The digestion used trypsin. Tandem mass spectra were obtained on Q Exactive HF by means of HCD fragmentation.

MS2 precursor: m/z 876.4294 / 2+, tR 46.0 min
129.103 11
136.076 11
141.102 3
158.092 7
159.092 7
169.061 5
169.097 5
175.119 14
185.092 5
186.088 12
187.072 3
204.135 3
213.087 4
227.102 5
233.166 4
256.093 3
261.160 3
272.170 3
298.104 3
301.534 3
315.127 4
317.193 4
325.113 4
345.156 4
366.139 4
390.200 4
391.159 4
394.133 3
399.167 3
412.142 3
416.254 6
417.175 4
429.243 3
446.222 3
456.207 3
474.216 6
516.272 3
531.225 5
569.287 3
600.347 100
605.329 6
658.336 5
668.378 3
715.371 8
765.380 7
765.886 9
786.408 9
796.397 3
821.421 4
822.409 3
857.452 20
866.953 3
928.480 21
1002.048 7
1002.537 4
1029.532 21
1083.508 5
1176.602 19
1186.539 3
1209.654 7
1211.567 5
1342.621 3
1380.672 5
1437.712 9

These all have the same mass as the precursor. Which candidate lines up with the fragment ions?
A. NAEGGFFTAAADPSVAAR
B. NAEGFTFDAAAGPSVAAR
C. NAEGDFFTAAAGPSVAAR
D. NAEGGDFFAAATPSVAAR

Best fit: A
The b and y ions that match come to 14 for A, 8 for B, 8 for C and 8 for D.

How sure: 0.90
Fragment ions: {"y(1)": 175.12, "y(3)": 317.19, "y(4)": 416.25, "y(6)": 600.35, "y(7)": 715.37, "y(8)": 786.41, "y(9)": 857.45, "y(10)": 928.48, "y(11)": 1029.53, "y(12)": 1176.60, "y(14)": 1380.67, "y(15)": 1437.71, "b(2)": 186.09, "b(3)": 315.13, "b(2)-NH3": 169.06, "b(3)-NH3": 298.10, "b(5)-NH3": 412.14, "a(2)": 158.09, "internal-PS": 185.09, "internal-EG": 187.07, "internal-DP": 213.09, "internal-EGGF": 391.16}